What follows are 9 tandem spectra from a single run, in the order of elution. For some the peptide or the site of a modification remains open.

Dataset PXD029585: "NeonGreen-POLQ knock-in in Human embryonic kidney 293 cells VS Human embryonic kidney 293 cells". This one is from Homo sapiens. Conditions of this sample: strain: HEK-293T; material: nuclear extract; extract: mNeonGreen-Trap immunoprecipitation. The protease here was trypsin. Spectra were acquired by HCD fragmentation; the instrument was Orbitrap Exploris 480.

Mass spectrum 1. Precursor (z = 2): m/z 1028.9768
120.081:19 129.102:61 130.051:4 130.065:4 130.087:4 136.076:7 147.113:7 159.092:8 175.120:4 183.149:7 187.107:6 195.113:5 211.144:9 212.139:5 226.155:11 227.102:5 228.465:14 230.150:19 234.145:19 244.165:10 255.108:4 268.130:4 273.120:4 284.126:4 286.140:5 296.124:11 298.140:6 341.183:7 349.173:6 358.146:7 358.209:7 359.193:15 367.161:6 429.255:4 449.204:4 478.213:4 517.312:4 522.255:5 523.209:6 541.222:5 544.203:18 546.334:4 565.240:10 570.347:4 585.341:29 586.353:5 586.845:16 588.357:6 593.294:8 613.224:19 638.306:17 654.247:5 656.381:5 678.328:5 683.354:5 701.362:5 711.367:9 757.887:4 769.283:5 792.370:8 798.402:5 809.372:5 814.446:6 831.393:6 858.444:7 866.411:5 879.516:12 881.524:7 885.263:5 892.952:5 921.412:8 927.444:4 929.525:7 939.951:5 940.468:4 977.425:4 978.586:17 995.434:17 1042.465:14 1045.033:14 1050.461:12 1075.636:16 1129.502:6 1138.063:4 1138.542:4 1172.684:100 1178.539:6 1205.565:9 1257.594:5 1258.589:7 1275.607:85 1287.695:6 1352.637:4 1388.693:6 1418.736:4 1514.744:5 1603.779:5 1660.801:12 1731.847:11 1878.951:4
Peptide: SSS[+79.9663]PEAMDPPPPKAPPFPK
Estimated probability: 70%
Could also be: S[+79.9663]SSPEAMDPPPPKAPPFPK (25%)
Same sequence; the site is what is uncertain.
Ion assignments (best match):
- 147.113: y(1) +K
- 244.165: y(2) +P
- 585.341: y(5) +PPF
- 656.381: y(6) +A
- 881.524: y(8) +PK
- 978.586: y(9) +P
- 1075.636: y(10) +P
- 1172.684: y(11) +P
- 586.845: y(11) 2+
- 1287.695: y(12) +D
- 1418.736: y(13) +M
- 858.444: y(16) 2+ +PEA
- 885.263: b(8)
- 129.102: y(1)-H2O
- 130.087: y(1)-NH3
- 226.155: y(2)-H2O
- 701.362: y(13)-NH3 2+
- 892.952: y(17)-H3PO4 2+
- 541.222: b(6)-H3PO4
- 298.140: int. PEA
- 517.312: int. PPPPK
- 120.081: Imm-F

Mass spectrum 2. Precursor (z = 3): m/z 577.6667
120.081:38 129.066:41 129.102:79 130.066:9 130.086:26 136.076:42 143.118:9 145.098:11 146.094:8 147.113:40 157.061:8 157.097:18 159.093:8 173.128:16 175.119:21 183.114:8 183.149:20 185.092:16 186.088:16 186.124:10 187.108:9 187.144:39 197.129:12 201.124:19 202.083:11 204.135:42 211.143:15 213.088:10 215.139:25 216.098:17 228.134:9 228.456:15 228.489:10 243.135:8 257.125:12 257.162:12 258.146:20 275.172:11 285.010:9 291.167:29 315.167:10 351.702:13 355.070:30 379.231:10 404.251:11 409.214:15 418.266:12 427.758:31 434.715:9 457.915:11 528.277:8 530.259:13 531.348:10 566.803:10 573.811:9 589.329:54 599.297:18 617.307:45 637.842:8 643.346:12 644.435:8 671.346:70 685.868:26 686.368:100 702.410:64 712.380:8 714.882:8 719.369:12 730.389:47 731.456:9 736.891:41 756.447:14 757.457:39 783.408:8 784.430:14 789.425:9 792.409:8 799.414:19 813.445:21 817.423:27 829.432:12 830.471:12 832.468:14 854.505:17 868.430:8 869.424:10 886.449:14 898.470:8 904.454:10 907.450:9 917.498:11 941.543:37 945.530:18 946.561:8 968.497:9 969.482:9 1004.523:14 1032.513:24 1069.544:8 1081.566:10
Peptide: LRETGNINTSLLTLGK via the M+1 peak
Estimated probability: 90%
Molecular formula: C74H132N22O25
Ion assignments:
- 147.113: y(1) +K
- 204.135: y(2) +G
- 418.266: y(4) +TL
- 531.348: y(5) +L
- 644.435: y(6) +L
- 731.456: y(7) +S
- 946.561: y(9) +NT
- 671.346: b(6)
- 784.430: b(7) +I
- 898.470: b(8) +N
- 129.102: y(1)-H2O
- 130.086: y(1)-NH3
- 186.124: y(2)-H2O
- 187.108: y(2)-NH3
- 201.124: y(4)-NH3 2+
- 1069.544: b(10)-NH3

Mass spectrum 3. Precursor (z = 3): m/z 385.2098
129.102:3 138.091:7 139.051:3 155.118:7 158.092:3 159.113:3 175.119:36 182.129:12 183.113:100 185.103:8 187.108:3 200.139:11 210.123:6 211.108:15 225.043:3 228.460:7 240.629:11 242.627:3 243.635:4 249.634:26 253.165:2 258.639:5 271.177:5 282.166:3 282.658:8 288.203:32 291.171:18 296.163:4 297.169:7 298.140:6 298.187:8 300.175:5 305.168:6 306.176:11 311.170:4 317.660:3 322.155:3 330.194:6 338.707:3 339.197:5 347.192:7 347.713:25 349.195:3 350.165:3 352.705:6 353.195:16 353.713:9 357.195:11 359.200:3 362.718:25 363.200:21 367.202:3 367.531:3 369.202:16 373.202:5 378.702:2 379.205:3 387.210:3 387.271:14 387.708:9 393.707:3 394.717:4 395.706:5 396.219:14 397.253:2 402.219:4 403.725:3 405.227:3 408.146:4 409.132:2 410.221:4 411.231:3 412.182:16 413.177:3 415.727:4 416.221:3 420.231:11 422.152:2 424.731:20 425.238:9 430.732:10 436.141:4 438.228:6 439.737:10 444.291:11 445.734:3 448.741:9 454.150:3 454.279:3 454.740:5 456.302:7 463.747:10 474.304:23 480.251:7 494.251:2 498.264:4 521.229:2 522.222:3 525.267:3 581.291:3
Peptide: not identified

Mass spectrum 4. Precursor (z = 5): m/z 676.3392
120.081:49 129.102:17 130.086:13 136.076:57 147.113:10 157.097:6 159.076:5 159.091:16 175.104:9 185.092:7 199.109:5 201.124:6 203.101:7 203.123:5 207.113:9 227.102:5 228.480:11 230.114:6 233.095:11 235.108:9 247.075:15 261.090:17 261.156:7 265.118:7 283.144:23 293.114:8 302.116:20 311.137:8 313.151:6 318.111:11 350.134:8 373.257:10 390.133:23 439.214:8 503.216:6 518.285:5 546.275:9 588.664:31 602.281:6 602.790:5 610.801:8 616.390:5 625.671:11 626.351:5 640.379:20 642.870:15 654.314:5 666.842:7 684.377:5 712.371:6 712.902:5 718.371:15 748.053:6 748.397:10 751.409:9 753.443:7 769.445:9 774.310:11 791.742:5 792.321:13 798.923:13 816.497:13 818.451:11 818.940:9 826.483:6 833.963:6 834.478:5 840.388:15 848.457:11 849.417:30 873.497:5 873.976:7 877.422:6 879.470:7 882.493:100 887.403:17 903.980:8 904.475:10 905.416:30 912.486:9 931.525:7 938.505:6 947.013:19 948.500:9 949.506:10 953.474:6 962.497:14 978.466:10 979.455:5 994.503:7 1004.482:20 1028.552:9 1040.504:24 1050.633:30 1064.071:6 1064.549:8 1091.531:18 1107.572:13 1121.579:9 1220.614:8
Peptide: FFDHSGTLVMDAYEPEISRLHDSLAIERK via the M+1 peak
Estimated probability: 99%
Molecular formula: C150H230N40O47S
Ion assignments:
- 147.113: y(1) +K
- 816.497: y(7)
- 931.525: y(8) +D
- 712.902: y(12) 2+
- 769.445: y(13) 2+ +I
- 833.963: y(14) 2+ +E
- 882.493: y(15) 2+ +P
- 588.664: y(15) 3+
- 947.013: y(16) 2+ +E
- 1028.552: y(17) 2+ +Y
- 1064.071: y(18) 2+ +A
- 1121.579: y(19) 2+ +D
- 748.053: y(19) 3+
- 791.742: y(20) 3+ +M
- 792.321: b(7)
- 905.416: b(8) +L
- 1004.482: b(9) +V
- 129.102: y(1)-H2O
- 130.086: y(1)-NH3
- 873.497: y(15)-H2O 2+
- 873.976: y(15)-NH3 2+
- 938.505: y(16)-NH3 2+
- 265.118: b(4)-H2O 2+
- 887.403: b(8)-H2O
- 877.422: a(8)
- 318.111: int. MDA
- 350.134: int. DAY
- 120.081: Imm-F
- 136.076: Imm-Y

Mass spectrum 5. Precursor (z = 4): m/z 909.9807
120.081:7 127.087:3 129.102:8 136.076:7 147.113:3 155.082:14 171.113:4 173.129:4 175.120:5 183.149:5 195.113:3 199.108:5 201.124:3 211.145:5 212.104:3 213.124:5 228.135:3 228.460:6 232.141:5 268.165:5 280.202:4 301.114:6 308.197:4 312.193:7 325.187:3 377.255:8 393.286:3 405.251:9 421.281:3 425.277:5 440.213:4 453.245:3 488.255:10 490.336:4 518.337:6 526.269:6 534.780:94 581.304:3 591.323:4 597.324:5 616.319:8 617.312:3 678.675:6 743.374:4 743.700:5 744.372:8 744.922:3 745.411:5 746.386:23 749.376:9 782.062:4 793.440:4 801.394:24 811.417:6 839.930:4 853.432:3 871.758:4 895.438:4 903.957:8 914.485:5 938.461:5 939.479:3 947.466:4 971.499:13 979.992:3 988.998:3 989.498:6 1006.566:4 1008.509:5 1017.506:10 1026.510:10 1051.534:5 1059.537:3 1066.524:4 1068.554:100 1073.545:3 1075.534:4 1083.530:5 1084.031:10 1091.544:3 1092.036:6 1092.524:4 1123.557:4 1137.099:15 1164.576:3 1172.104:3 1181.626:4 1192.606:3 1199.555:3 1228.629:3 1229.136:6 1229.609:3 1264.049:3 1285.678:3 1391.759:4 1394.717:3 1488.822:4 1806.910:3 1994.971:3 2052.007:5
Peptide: TPLLGDGPR[+28.0313]APFNQEGQSTGPPPLIPGLGQQGAQGR
Estimated probability: 85%
Molecular formula: C159H254N48O50
Ion assignments:
- 175.120: y(1) +R
- 232.141: y(2) +G
- 488.255: y(5) +GAQ
- 616.319: y(6) +Q
- 744.372: y(7) +Q
- 801.394: y(8) +G
- 914.485: y(9) +L
- 971.499: y(10) +G
- 1068.554: y(11) +P
- 534.780: y(11) 2+
- 1181.626: y(12) +I
- 591.323: y(12) 2+
- 1391.759: y(14) +PL
- 1488.822: y(15) +P
- 744.922: y(15) 2+
- 793.440: y(16) 2+ +P
- 1137.099: y(23) 2+
- 199.108: b(2) +TP
- 312.193: b(3) +L
- 425.277: b(4) +L
- 597.324: b(6) +GD
- 1006.566: b(10)
- 811.417: b(15) 2+
- 839.930: b(16) 2+ +G
- 1806.910: b(17) +Q
- 903.957: b(17) 2+
- 947.466: b(18) 2+ +S
- 1994.971: b(19) +T
- 2052.007: b(20) +G
- 1026.510: b(20) 2+
- 1123.557: b(22) 2+ +PP
- 1172.104: b(23) 2+ +P
- 1228.629: b(24) 2+ +L
- 1051.534: y(11)-NH3
- 526.269: y(11)-NH3 2+
- 895.438: b(17)-NH3 2+
- 938.461: b(18)-H2O 2+
- 988.998: b(19)-H2O 2+
- 989.498: b(19)-NH3 2+
- 1017.506: b(20)-H2O 2+
- 1066.524: b(21)-NH3 2+
- 171.113: a(2)
- 127.087: int. GP-CO
- 155.082: int. GP
- 183.149: int. PL-CO
- 195.113: int. PP
- 211.145: int. PL
- 228.135: int. GLG
- 268.165: int. IPG
- 308.197: int. PPL
- 325.187: int. PGLG
- 405.251: int. PPPL
- 421.281: int. PPLI
- 453.245: int. PGLGQ
- 518.337: int. PPPLI
- 581.304: int. PGLGQQ
- 120.081: Imm-F
- 1229.136: b(24) 2+ isotope

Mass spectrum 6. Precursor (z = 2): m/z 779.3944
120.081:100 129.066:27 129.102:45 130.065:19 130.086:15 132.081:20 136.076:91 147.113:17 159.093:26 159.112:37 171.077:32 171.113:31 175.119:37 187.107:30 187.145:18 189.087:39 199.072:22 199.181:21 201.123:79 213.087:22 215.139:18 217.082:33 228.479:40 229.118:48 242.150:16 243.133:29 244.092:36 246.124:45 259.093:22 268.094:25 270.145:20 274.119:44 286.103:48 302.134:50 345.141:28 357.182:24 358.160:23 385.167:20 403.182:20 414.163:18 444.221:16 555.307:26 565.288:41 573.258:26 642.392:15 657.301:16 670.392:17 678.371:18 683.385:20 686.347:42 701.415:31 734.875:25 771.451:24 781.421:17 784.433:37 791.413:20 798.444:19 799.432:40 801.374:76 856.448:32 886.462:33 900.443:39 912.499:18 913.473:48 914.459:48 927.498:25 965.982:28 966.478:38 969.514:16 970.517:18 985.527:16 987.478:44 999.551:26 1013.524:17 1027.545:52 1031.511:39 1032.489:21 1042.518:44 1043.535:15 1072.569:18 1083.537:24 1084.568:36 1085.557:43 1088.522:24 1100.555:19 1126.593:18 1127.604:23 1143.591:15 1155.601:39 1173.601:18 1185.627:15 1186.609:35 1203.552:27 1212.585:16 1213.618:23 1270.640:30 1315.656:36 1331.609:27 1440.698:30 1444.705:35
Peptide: ILGADTSVDLEET[-18.0106]GR
Estimated probability: 20%
Could also be: ILGADTSVDLEE[-18.0106]TGR (15%)
Same sequence; the site is what is uncertain.
Ion assignments (best match):
- 175.119: y(1) +R
- 444.221: y(4) +ET[-18.0106]G
- 573.258: y(5) +E
- 686.347: y(6) +L
- 801.374: y(7) +D
- 900.443: y(8) +V
- 987.478: y(9) +S
- 1088.522: y(10) +T
- 1203.552: y(11) +D
- 1331.609: y(13) +GA
- 1444.705: y(14) +L
- 985.527: b(10)
- 657.301: y(13)-H2O 2+
- 199.181: a(2)

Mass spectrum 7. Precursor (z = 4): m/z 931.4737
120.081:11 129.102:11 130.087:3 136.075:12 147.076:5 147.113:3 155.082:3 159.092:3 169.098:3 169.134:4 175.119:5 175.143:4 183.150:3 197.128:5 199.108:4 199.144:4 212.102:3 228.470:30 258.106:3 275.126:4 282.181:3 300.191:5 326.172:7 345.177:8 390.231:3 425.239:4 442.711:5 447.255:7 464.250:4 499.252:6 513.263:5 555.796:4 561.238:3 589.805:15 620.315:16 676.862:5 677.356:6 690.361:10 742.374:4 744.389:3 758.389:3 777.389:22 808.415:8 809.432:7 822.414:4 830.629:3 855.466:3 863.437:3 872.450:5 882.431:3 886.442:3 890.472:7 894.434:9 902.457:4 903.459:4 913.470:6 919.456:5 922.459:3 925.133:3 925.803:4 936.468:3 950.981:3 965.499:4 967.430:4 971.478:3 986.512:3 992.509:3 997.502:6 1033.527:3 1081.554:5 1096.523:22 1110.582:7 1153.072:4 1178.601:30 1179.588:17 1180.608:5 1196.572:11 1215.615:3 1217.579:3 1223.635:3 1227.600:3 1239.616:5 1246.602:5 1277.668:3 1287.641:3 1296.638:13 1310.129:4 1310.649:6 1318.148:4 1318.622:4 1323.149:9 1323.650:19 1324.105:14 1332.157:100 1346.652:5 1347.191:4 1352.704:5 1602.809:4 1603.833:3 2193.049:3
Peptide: HHPLHDFILELYQTGSTEPVEVPPELCHGIQGK via the M+2 peak
Estimated probability: 90%
Molecular formula: C168H254N44O50S
Ion assignments:
- 147.113: y(1) +K
- 742.374: y(7)
- 855.466: y(8) +L
- 1081.554: y(10) +PE
- 1178.601: y(11) +P
- 589.805: y(11) 2+
- 1277.668: y(12) +V
- 1602.809: y(15) +PVE
- 275.126: b(2) +HH
- 442.711: b(7) 2+
- 997.502: b(8) +I
- 499.252: b(8) 2+
- 1110.582: b(9) +L
- 555.796: b(9) 2+
- 1239.616: b(10) +E
- 620.315: b(10) 2+
- 1352.704: b(11) +L
- 676.862: b(11) 2+
- 758.389: b(12) 2+ +Y
- 822.414: b(13) 2+ +Q
- 129.102: y(1)-H2O
- 130.087: y(1)-NH3
- 744.389: y(14)-H2O 2+
- 936.468: b(16)-NH3 2+
- 326.172: int. EPV
- 425.239: int. PVEV
- 120.081: Imm-F
- 136.075: Imm-Y

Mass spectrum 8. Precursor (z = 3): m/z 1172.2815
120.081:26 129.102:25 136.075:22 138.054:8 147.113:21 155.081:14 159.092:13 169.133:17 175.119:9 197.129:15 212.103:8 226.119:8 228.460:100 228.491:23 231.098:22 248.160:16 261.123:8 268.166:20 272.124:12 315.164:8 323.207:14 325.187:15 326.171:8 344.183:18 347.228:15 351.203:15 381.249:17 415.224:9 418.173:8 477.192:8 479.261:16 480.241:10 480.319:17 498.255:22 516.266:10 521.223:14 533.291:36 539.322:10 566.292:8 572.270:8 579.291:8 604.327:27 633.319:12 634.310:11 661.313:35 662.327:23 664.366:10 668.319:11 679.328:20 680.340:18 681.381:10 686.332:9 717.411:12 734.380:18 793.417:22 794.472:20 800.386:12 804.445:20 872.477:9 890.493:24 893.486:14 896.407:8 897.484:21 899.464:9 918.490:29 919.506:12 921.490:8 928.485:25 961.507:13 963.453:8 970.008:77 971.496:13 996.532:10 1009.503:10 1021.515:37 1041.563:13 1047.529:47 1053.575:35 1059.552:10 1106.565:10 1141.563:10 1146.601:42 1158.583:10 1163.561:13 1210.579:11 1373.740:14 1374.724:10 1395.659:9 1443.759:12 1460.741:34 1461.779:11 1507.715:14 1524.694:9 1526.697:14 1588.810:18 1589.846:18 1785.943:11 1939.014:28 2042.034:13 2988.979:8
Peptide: TELATYPGIIVSNICPGPVQSNIVENSLAGEVTK via the M+1 peak
Estimated probability: 98%
Molecular formula: C154H253N39O52S
Ion assignments:
- 147.113: y(1) +K
- 248.160: y(2) +T
- 347.228: y(3) +V
- 533.291: y(5) +GE
- 604.327: y(6) +A
- 717.411: y(7) +L
- 804.445: y(8) +S
- 918.490: y(9) +N
- 1047.529: y(10) +E
- 1146.601: y(11) +V
- 1373.740: y(13) +NI
- 1460.741: y(14) +S
- 1588.810: y(15) +Q
- 921.490: y(18) 2+ +GPV
- 1939.014: y(19) +P
- 970.008: y(19) 2+
- 2042.034: y(20) +C
- 1021.515: y(20) 2+
- 231.098: b(2) +TE
- 344.183: b(3) +L
- 415.224: b(4) +A
- 516.266: b(5) +T
- 679.328: b(6) +Y
- 129.102: y(1)-H2O
- 961.507: y(19)-NH3 2+
- 326.171: b(3)-H2O
- 498.255: b(5)-H2O
- 661.313: b(6)-H2O
- 928.485: b(9)-H2O
- 1041.563: b(10)-H2O
- 155.081: int. PG
- 169.133: int. PV-CO
- 197.129: int. PV
- 261.123: int. YP
- 268.166: int. PGI
- 315.164: int. SNI
- 325.187: int. PVQ
- 351.203: int. PGPV
- 381.249: int. PGII
- 418.173: int. SNIC
- 479.261: int. PGPVQ
- 480.319: int. PGIIV
- 566.292: int. PGPVQS
- 136.075: Imm-Y

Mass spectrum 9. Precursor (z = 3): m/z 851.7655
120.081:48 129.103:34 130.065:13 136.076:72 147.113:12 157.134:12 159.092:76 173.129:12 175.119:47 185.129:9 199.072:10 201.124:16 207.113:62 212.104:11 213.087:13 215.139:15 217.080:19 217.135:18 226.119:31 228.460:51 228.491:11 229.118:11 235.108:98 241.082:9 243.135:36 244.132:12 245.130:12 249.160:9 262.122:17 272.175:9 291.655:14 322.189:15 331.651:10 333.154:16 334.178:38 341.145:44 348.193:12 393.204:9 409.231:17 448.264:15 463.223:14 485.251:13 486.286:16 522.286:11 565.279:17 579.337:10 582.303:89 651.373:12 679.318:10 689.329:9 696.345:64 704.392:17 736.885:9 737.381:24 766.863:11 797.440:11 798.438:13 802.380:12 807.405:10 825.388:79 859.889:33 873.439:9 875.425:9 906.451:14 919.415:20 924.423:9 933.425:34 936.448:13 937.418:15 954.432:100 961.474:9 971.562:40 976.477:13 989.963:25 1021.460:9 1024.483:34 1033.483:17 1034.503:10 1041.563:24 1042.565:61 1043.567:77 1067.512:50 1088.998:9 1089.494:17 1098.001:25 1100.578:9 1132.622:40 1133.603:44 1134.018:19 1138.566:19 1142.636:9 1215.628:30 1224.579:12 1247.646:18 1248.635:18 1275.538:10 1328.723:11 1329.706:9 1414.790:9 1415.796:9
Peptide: FNAVEVNTYWIDEPDVLVMAVK via the M+1 peak
Estimated probability: 80%
Ion assignments:
- 147.113: y(1) +K
- 448.264: y(4) +MAV
- 971.562: y(9)
- 486.286: y(9) 2+
- 1215.628: y(11) +DE
- 1328.723: y(12) +I
- 262.122: b(2) +FN
- 333.154: b(3) +A
- 875.425: b(8)
- 1224.579: b(10) +YW
- 129.103: y(1)-H2O
- 1021.460: b(9)-NH3
- 120.081: Imm-F
- 136.076: Imm-Y
- 159.092: Imm-W